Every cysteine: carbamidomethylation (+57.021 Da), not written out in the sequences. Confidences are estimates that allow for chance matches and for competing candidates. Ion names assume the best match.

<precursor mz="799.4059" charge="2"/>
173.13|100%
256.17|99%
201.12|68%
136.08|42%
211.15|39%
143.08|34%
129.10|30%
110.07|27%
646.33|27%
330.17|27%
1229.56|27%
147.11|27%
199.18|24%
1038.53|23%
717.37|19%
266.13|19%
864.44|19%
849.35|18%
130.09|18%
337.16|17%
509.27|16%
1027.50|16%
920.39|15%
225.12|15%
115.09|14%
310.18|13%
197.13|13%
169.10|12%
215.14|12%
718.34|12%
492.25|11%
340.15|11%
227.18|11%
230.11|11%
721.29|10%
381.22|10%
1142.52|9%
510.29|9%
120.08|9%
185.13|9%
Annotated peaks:
  147.11 y1+ +K
  310.18 y2+ +Y
  381.22 y3+ +A
  509.27 y4+ +Q
  646.33 y5+ +H
  717.37 y6+ +A
  864.44 y7+ +F
  1027.50 y8+ +Y
  1142.52 y9+ +D
  1229.56 y10+ +S
  143.08 b2+ +AA
  256.17 b3+ +L
  129.10 y1-H2O+
  130.09 y1-NH3+
  492.25 y4-NH3+
  115.09 a2+
  173.13 int(LS-CO)
  185.13 int(AL)
  199.18 int(LL-CO)
  201.12 int(LS)
  227.18 int(LL)
  266.13 int(HQ)
  337.16 int(AHQ)
  110.07 imm. H
  120.08 imm. F
  136.08 imm. Y
Peptide: AALLSDYFAHQAYK
Confidence: 0.99
Chemical formula: C75H108N18O21
Mass error: +2.3 ppm
Backbone bonds with an ion: 12 of 13
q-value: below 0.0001
From protein: glutamate--tRNA ligase (NCU08894, Q1K698)
Protein positions: 140-153
Precursor neutral mass: 1596.797 Da

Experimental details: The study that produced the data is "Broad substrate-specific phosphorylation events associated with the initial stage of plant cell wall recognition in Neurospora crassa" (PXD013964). The sample material stems from Neurospora crassa. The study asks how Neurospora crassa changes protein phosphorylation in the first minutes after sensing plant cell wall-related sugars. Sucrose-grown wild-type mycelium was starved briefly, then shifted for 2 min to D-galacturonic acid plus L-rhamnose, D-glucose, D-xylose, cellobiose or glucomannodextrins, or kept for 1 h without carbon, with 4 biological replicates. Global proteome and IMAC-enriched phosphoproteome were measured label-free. Experimental condition: strain: FGSC 2489; genotype: wild type; medium: Vogel's salts, pre-grown on 2% sucrose; treatment: D-xylose; dose: 2 mM; time: 2 minute. Proteolysis was carried out with trypsin. Source instrument: Q Exactive.